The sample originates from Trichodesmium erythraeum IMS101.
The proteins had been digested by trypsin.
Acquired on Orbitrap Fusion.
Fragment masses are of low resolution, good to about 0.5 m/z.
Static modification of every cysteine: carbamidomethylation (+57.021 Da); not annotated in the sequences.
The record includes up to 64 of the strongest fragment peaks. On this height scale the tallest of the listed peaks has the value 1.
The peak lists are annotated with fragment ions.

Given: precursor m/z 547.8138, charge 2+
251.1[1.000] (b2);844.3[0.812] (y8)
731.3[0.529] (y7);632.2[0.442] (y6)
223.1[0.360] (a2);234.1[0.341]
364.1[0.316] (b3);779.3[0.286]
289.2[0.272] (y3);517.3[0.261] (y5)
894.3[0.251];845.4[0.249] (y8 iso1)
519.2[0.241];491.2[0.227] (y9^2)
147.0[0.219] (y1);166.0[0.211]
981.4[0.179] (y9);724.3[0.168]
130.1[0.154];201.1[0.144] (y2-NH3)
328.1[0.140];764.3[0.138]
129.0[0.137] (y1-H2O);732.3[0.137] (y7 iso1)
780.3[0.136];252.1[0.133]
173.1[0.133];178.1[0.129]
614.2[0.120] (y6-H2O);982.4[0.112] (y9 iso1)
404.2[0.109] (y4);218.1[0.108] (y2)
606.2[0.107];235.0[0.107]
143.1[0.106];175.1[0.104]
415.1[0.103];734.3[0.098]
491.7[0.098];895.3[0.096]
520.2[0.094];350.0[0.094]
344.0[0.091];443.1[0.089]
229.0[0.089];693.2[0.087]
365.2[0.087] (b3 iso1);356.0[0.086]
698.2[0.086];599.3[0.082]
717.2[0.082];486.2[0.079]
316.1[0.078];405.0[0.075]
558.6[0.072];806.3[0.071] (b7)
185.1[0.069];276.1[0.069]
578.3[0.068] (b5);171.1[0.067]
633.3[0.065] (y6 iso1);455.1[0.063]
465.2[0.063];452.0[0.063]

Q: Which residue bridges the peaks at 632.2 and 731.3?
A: Subtraction gives 99.1, which matches the residue mass of valine (V) (99.1).

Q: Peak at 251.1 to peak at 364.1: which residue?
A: gap=113.0; residue=leucine or isoleucine (L/I); residue mass=113.1

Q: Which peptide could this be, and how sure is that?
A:
1) LHLVDLDAAK [99%]